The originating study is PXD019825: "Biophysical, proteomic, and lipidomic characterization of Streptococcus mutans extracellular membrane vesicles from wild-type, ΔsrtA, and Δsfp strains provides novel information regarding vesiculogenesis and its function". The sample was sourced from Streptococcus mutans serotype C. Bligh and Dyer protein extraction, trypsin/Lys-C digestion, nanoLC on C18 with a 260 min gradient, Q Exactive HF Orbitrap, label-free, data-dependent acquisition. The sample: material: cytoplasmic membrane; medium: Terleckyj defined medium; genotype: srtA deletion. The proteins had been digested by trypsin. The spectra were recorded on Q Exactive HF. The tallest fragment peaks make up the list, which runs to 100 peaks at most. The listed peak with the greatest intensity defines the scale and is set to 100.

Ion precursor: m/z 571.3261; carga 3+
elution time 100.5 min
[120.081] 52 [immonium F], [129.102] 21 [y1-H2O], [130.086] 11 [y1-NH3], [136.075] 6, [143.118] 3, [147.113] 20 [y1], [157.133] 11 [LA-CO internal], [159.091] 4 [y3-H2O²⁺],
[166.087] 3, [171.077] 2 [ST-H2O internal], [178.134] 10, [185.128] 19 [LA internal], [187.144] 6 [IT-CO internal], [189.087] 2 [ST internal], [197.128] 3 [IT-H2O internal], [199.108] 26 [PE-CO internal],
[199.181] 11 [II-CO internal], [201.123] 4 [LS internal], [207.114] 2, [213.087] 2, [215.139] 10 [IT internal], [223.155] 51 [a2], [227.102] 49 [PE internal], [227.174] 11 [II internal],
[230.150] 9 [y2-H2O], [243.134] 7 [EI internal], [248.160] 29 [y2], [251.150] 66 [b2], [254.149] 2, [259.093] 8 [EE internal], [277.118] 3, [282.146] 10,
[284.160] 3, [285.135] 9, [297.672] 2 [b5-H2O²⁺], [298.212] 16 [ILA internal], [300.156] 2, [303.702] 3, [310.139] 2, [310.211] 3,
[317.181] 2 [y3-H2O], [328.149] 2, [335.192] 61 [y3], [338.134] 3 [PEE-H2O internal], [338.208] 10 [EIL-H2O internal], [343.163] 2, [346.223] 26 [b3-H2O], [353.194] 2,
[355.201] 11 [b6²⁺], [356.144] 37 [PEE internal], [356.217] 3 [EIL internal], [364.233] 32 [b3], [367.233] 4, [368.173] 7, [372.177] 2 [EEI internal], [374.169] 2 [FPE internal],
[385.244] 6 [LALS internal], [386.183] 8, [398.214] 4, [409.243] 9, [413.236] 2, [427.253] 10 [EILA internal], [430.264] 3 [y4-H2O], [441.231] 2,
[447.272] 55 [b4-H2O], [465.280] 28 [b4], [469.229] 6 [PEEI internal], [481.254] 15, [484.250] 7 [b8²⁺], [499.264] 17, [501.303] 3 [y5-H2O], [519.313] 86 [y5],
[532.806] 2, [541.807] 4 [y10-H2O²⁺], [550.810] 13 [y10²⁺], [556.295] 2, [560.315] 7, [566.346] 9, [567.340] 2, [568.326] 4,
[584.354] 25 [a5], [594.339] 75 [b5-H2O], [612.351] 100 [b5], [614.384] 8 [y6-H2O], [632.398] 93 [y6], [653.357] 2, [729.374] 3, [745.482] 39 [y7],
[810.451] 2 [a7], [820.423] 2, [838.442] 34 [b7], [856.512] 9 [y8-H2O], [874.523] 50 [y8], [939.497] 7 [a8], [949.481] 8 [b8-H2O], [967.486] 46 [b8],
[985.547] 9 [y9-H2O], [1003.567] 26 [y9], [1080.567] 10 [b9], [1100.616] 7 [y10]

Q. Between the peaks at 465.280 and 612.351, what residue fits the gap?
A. The match is phenylalanine (F): gap 147.071, residue mass 147.068.

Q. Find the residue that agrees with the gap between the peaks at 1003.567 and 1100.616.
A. Subtraction gives 97.049, which matches the residue mass of proline (P) (97.053).

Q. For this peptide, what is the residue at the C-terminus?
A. K (lysine).

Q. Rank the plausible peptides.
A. HIITFPEEILALSTK
Reliability: 0.99

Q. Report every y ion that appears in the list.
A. y1, y2, y3, y5, y6, y7, y8, y9 and y10.

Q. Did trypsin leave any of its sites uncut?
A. No missed cleavages.